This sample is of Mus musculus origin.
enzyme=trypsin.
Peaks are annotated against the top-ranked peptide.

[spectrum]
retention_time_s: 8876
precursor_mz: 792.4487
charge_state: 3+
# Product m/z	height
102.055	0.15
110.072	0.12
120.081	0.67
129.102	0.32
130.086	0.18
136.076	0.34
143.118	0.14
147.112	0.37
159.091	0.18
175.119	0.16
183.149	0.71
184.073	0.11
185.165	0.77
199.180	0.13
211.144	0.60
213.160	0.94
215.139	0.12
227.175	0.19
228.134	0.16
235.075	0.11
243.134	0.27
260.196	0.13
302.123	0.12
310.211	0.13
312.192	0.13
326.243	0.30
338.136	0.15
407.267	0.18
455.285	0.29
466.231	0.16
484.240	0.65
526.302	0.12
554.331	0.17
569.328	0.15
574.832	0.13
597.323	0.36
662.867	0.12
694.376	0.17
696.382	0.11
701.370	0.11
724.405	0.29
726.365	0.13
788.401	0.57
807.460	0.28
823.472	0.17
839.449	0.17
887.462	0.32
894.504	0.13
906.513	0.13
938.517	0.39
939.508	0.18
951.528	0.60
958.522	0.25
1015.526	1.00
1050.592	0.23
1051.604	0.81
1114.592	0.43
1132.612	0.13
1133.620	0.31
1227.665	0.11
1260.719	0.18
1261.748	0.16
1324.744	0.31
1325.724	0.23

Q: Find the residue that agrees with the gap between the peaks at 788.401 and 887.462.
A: Subtraction gives 99.061, which matches the residue mass of valine (V) (99.068).

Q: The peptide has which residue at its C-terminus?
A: The residue is lysine (K).

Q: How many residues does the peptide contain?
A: Residue count: 22.

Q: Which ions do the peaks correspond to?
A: 1015.526 y9, 213.160 b2, 1051.604 b10, 185.165 a2, 183.149 internal PL-CO, 120.081 Imm-F, 484.240 internal PLTGD, 951.528 y9-CH4SO, 211.144 internal PL, 788.401 y6, 1114.592 y10, 938.517 b9, 147.112 y1, 597.323 internal PLTGDL, 129.102 y1-H2O, 887.462 y7, 1324.744 y12, 326.243 b3, 724.405 y6-CH4SO, 455.285 b4, 243.134 internal LE, 958.522 y8, 1050.592 y10-CH4SO, 227.175 internal IL, 130.086 y1-NH3, 407.267 y3, 554.331 y4, 823.472 y7-CH4SO, 228.134 internal VGA, 1261.748 b12, 102.055 Imm-E, 260.196 y2, 199.180 internal IL-CO, 894.504 y8-CH4SO, 310.211 internal PIV, 312.192 internal PLT, 215.139 internal LT, 662.867 y12^2, 235.075 internal SM(ox), 701.370 y5, 1227.665 y11

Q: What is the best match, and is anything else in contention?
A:
- VILEPLTGDLPIVGAVSM(ox)FFIK - high

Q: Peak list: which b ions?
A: b2, b3, b4, b9, b10 and b12.

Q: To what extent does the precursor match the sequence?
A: That is an error of +0.9 ppm, since the calculated m/z is 792.4480.